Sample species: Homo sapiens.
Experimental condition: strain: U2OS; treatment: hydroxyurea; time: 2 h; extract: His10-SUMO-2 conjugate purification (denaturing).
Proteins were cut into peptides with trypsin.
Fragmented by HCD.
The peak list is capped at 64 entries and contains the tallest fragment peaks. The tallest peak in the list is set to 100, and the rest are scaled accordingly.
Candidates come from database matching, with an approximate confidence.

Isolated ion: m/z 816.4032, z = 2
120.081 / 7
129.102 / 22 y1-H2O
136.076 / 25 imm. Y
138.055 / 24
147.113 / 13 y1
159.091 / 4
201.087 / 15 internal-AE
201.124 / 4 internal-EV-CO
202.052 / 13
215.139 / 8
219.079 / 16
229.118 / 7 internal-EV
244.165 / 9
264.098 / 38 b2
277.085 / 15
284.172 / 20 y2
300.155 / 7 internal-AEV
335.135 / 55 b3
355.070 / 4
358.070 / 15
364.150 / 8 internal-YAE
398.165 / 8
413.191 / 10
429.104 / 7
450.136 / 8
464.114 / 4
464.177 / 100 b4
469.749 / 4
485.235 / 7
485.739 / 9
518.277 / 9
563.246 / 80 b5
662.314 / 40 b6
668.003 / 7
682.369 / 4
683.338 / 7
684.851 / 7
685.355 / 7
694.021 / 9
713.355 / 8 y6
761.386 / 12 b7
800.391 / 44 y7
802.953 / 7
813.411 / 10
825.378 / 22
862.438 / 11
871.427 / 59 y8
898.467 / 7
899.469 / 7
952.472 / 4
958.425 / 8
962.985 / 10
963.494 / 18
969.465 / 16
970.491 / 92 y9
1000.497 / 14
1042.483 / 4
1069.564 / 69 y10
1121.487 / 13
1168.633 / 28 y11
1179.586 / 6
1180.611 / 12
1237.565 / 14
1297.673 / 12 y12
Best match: (carb)-GYAEVVVASENSVHK (very strong)
Formula: C70H110N20O25
Calculated mass: 1630.7951 Da
Precursor mass error: -2.0 ppm
Matched intensity: 65%
Bonds covered: 10 of 14
From protein: Cleavage and polyadenylation specificity factor subunit 7 (CPSF7, Q8N684)
Protein positions: 126-140
Stretches of unproven order: G1-Y2, E10-V13